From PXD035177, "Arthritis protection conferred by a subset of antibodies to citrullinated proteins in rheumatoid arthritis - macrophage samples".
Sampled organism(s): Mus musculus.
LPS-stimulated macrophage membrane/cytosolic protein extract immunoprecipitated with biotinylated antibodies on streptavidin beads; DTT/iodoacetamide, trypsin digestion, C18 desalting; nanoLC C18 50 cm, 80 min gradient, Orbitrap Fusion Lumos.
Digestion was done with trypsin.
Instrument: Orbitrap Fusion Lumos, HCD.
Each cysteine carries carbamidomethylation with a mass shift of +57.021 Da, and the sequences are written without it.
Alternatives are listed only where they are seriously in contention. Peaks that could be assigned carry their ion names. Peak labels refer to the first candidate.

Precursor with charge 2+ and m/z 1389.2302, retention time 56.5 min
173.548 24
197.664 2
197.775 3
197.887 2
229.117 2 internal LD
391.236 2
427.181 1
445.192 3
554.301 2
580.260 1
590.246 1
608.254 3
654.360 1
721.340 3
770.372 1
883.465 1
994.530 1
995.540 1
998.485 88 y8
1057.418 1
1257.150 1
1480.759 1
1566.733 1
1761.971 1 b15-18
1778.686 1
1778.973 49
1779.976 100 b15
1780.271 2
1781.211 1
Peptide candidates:
* LIEQLGLDDRELVREQTSHLEQR: 0.45
Measured neutral mass: 2776.446 Da